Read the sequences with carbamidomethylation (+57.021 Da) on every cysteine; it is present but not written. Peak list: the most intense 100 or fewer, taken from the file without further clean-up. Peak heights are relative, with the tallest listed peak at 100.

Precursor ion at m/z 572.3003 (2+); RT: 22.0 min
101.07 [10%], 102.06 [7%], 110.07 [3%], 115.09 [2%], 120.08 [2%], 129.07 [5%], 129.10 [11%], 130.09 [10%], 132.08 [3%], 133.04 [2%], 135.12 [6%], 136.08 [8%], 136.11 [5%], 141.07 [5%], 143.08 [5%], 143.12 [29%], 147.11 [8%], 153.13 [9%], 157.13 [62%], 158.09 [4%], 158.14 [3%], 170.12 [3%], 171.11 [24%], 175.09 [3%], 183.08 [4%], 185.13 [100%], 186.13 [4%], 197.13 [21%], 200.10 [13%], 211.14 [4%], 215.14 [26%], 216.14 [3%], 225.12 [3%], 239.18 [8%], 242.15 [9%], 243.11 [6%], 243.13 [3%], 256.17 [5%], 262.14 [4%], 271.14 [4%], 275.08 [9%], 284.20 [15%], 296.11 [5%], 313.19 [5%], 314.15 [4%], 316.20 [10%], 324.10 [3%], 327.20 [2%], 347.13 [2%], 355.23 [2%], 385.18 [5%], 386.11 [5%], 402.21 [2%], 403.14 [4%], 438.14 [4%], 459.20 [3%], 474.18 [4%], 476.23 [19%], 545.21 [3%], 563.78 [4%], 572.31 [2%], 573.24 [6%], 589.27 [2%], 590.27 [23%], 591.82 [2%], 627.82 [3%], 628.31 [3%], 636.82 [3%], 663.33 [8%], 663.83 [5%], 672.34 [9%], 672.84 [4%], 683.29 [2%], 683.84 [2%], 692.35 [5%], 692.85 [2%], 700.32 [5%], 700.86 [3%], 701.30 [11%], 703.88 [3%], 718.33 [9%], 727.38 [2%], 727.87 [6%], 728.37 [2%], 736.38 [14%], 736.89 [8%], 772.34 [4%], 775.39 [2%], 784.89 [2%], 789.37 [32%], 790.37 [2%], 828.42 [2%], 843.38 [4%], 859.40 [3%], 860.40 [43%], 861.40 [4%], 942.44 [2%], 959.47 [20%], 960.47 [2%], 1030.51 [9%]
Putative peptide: IAVAAQNCYK(+6.02) (secure, 99%)
Modifications: a heavy SILAC label on K10; Elemental formula: C43[13C]6H80N14O15S; Theoretical neutral mass: 1142.5850 Da; Share of listed intensity explained: 67%; Bonds covered: 9 of 9; From protein: Triosephosphate isomerase (Tpi1, P17751); Position in protein: 60-69; Species: Mus musculus; Precursor neutral mass: 1142.586 Da; Order not shown by the fragments: none
Fragment annotation: 185.13 is b2, 157.13 is a2, 860.40 is y7, 789.37 is y6, 143.12 is internal AV-28, 171.11 is internal AV, 590.27 is y4, 959.47 is y8, 476.23 is y3, 284.20 is b3, 200.10 is internal AQ, 701.30 is y5-17, 101.07 is immonium Q, 316.20 is y2, 275.08 is internal NC, 1030.51 is y9, 242.15 is internal AVA, 718.33 is y5, 153.13 is y1, 136.08 is immonium Y, 135.12 is y1-18, 243.11 is internal QN, 143.08 is internal AA, 136.11 is y1-17, 313.19 is internal AVAA, 296.11 is internal CY-28, 385.18 is internal AAQN, 474.18 is internal AQNC, 861.40 is y7 M+1, 271.14 is internal AAQ, 843.38 is y7-17, 403.14 is internal QNC, 186.13 is b2 M+1, 772.34 is y6-17, 314.15 is internal AQN, 438.14 is internal NCY, 324.10 is internal CY, 158.14 is a2 M+1, 459.20 is y3-17, 115.09 is internal AA-28, 942.44 is y8-17, 355.23 is b4, 790.37 is y6 M+1, 133.04 is immonium C(cam), 960.47 is y8 M+1

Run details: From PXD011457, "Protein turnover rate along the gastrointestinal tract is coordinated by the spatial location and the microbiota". Organism(s): Mus musculus. Sample conditions: treatment: germ-free. The protein sample was treated with trypsin for digestion. How were the ions fragmented? By HCD.